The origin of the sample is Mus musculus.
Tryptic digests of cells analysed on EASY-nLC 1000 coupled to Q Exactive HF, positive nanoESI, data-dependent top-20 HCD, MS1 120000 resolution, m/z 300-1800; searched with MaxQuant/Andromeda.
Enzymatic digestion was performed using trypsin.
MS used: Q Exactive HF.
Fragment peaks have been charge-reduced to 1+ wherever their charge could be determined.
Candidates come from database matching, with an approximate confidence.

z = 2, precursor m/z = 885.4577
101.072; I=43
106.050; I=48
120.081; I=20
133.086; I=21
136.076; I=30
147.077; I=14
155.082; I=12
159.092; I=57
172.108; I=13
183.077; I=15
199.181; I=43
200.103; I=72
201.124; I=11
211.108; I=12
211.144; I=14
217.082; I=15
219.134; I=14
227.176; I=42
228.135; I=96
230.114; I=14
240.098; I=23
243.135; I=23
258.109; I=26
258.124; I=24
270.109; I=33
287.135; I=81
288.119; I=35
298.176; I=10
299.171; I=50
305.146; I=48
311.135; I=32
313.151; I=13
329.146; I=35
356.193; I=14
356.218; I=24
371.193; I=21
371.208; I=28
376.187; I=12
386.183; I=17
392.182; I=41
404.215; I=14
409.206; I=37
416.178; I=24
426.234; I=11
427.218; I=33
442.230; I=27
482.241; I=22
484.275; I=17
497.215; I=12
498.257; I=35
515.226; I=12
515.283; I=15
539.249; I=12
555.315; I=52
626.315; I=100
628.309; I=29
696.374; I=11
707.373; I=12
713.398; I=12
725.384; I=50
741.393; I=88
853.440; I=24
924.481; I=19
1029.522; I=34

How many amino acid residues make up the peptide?
Peptide length = 16 residues.

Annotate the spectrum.
- 106.050: y(1) +S
- 305.146: y(3) +QA
- 404.215: y(4) +V
- 1029.522: y(10)
- 227.176: b(2) +LL
- 356.218: b(3) +E
- 484.275: b(4) +Q
- 555.315: b(5) +A
- 741.393: b(6) +W
- 287.135: y(3)-H2O
- 288.119: y(3)-NH3
- 199.181: a(2)
- 713.398: a(6)
- 298.176: PLS internal
- 299.171: AQV internal
- 311.135: EQA-H2O internal
- 329.146: EQA internal
- 356.193: QVQ internal
- 371.193: LEQ internal
- 386.183: QAW internal
- 416.178: SEAQ internal
- 427.218: PLSE internal
- 442.230: LEQA internal
- 498.257: PLSEA internal
- 515.226: EQAW internal
- 626.315: PLSEAQ internal
- 101.072: immonium Q
- 159.092: immonium W

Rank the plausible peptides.
LLEQAWPLSEAQVQAS
ID confidence: 0.99